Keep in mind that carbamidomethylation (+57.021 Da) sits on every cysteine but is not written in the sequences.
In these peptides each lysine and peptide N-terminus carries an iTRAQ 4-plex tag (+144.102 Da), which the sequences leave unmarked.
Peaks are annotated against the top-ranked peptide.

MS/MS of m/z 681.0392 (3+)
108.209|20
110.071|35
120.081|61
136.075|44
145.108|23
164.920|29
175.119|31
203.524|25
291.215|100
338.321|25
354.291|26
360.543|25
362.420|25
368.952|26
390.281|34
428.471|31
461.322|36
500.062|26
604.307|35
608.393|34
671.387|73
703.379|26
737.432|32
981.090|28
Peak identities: 120.081 = F immonium | 145.108 = intact tag | 291.215 = y1+ | 390.281 = y2+ | 461.322 = y3+ | 604.307 = b5+ | 608.393 = y4+ | 703.379 = b6+ | 737.432 = y5+
Peptide matches: {"GSEVSVTATTNLEFAVK": "good"}
Modified residues: only the fixed ones
Monoisotopic mass: 2040.0983 Da
Error: -1.2 ppm
Explained intensity: 45%
Bonds covered: 7 of 16
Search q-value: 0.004
Source protein: Equatorin (Eqtn, Q9D9V2)
Position in protein: 88-104
Residues the ladder does not order: G1-S5, T7-L12

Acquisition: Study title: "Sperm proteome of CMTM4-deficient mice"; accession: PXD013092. Species of origin: Mus musculus. Sample conditions: material: sperm; itraq mix: Cmtm4 knockout and wild type. Proteolysis was carried out with trypsin. The instrument in this experiment was Q Exactive.